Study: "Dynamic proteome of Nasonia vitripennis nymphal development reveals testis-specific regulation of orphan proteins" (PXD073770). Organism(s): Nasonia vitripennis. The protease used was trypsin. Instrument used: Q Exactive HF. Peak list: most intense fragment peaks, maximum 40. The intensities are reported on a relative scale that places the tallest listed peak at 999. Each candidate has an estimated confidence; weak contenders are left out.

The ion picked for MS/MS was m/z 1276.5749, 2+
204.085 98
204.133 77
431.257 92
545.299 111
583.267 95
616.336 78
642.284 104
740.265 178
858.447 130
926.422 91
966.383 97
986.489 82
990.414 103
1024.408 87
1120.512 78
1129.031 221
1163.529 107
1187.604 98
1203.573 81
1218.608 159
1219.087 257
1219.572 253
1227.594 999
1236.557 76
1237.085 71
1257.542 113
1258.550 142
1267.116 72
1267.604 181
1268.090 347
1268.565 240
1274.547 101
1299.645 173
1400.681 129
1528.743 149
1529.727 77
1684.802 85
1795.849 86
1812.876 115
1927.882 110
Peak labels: {"204.133": "y(2)", "431.257": "y(4)", "545.299": "y(5)", "616.336": "y(6)", "642.284": "b(6)-H3PO4", "740.265": "b(6)", "858.447": "y(8)", "926.422": "b(9)-H3PO4", "986.489": "y(9)", "1024.408": "b(9)", "1120.512": "y(21)-NH3++", "1129.031": "y(21)++", "1163.529": "y(22)-H3PO4++", "1227.594": "p-H3PO4++", "1268.090": "p-NH3++", "1299.645": "y(12)", "1400.681": "y(13)", "1528.743": "y(14)", "1795.849": "y(17)-NH3", "1812.876": "y(17)"}
What it could be:
1) KS(+79.97)PTMDQGVQTGQQQNQANNIGK (prob. 75%)
Observed mass: 2551.135 Da